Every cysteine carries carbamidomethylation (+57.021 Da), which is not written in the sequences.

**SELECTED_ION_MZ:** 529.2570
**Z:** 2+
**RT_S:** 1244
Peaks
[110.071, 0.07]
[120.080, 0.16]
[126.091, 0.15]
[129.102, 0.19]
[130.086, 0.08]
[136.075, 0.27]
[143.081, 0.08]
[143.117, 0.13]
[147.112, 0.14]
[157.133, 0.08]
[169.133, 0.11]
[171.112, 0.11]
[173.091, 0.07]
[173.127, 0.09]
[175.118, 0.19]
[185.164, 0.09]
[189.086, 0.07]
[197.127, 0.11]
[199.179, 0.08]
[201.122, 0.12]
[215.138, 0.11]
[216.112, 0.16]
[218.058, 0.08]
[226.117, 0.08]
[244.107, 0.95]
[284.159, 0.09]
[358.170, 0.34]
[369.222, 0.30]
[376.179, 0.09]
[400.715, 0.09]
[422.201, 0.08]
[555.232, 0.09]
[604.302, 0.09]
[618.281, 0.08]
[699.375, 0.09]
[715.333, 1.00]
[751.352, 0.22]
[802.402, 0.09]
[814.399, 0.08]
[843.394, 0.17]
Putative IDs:
1. GWVPAEENR - 99%
Chemical formula: C46H68N14O15
Error: +0.6 ppm
Share of listed intensity explained: 45%
Backbone bonds with an ion: 4 of 8
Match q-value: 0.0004
Observed mass: 1056.499 Da
Identified fragments: 169.133 = internal VP-28, 175.118 = y1, 197.127 = internal VP, 216.112 = a2, 244.107 = b2, 358.170 = y6^2, 618.281 = y5, 715.333 = y6, 814.399 = y7

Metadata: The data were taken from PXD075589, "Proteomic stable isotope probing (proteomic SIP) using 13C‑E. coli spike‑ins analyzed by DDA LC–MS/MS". The sample: organism: mouse gut microbiome with Escherichia coli spike-in; material: feces peptides spiked with E. coli peptides; treatment: 13C-labeled E. coli peptide spike-in; dose: 50 atom% 13C. Enzyme used for proteolysis: trypsin. The fragmentation method was HCD, and the measurements were made on Orbitrap Fusion.